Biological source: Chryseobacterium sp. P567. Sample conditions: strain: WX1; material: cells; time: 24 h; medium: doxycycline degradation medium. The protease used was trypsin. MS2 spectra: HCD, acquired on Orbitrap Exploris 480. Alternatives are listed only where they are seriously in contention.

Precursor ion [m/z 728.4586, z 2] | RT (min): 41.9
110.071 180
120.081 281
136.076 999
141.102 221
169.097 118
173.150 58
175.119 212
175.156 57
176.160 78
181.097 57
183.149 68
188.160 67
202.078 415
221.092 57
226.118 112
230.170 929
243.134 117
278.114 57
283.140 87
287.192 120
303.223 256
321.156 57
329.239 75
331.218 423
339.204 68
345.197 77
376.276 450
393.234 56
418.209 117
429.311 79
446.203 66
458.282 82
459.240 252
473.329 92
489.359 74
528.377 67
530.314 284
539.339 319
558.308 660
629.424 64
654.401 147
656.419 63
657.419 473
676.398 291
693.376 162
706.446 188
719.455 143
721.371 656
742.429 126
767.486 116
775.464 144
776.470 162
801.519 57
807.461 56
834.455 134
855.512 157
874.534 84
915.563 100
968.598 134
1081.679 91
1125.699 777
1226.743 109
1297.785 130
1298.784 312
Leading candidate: [+229.1629]-TPLNSILLLSR
Confidence: 99%
Formula: C63[13C]4H119N16[15N]O18
Theoretical neutral mass: 1454.9024 Da
Precursor neutral mass: 1454.903 Da
Order not fixed by the main ion series: P2-L3, L9-S10
Marked peaks: 175.119 -> y1, 230.170 -> tag ion, 303.223 -> a1, 331.218 -> b1, 458.282 -> y8++, 719.455 -> p-H2O++, 742.429 -> b5, 801.519 -> y7, 855.512 -> b6, 915.563 -> y8, 968.598 -> b7, 1081.679 -> b8, 1125.699 -> y10